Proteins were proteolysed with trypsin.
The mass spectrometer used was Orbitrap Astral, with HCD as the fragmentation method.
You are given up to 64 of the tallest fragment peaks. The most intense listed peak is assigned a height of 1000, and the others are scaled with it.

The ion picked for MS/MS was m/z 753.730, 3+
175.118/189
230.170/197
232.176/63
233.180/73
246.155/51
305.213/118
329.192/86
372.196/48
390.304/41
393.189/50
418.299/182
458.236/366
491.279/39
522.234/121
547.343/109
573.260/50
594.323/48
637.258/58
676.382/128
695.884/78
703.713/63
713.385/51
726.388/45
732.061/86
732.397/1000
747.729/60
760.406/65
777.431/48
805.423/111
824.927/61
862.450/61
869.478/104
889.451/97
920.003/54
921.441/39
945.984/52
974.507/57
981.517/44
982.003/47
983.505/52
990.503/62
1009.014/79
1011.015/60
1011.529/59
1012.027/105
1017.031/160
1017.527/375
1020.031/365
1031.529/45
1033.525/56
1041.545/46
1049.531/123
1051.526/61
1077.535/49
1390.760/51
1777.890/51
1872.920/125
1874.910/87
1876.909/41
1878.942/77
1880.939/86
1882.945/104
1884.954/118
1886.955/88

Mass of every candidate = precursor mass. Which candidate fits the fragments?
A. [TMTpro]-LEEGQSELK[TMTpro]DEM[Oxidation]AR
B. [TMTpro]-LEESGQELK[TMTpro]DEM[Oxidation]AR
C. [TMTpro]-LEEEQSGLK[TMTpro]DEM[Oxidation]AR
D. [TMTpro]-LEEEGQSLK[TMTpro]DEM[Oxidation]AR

It is D, [TMTpro]-LEEEGQSLK[TMTpro]DEM[Oxidation]AR. Match counts for b and y ions: 11 for A, 11 for B, 12 for C and 14 for D.

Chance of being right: 0.99
Peak annotations: y1+ = 175.118 | y2+ = 246.155 | tag ion = 305.213 | y3-CH4SO+ = 329.192 | a1+ = 390.304 | y3+ = 393.189 | b1+ = 418.299 | y4-CH4SO+ = 458.236 | y4+ = 522.234 | b2+ = 547.343 | y5-CH4SO+ = 573.260 | y5+ = 637.258 | b3+ = 676.382 | parent-CH4SO+++ = 732.397 | parent-H2O+++ = 747.729 | a4+ = 777.431 | b4+ = 805.423 | b5+ = 862.450 | b10++ = 869.478 | y13-CH4SO++ = 889.451 | y13++ = 921.441 | b6+ = 990.503 | b7+ = 1077.535 | y10-CH4SO+ = 1390.760 | y13-CH4SO+ = 1777.890